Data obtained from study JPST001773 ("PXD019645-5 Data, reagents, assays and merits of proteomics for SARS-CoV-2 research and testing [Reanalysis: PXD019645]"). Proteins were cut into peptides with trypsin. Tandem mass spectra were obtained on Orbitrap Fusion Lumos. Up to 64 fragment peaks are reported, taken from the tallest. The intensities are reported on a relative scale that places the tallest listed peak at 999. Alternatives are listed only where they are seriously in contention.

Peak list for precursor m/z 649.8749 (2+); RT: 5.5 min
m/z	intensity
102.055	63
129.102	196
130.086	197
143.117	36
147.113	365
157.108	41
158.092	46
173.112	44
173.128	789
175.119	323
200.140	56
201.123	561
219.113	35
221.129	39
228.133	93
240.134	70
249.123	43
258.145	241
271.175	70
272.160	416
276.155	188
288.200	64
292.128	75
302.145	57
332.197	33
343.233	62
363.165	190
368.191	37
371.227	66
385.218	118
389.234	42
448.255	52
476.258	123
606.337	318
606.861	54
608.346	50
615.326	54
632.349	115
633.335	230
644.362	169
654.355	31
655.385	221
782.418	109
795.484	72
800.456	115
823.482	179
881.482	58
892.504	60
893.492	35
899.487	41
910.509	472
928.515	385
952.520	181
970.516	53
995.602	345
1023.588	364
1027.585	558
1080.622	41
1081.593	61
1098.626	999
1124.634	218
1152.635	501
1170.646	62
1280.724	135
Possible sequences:
- SLAVQRPASLEK (high, 99%)
Elemental formula: C56H99N17O18; Calculated monoisotopic mass: 1297.7354 Da; Share of listed intensity explained: 73%; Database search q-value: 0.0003; Residues whose order the peaks leave open: S1-L2, P7-A8
Ions assigned: 102.055 [imm E]; 129.102 [y1-18]; 130.086 [y1-17]; 147.113 [y1]; 173.128 [a2]; 200.140 [int VQ-28]; 201.123 [b2]; 228.133 [int VQ]; 258.145 [y2-18]; 272.160 [b3]; 276.155 [y2]; 343.233 [a4]; 371.227 [b4]; 389.234 [y3]; 644.362 [y6]; 655.385 [b6]; 795.484 [a8]; 800.456 [y7]; 823.482 [b8]; 892.504 [b9-18]; 893.492 [b9-17]; 910.509 [b9]; 928.515 [y8]; 995.602 [a10]; 1023.588 [b10]; 1027.585 [y9]; 1080.622 [y10-18]; 1081.593 [y10-17]; 1098.626 [y10]; 1124.634 [a11]; 1152.635 [b11]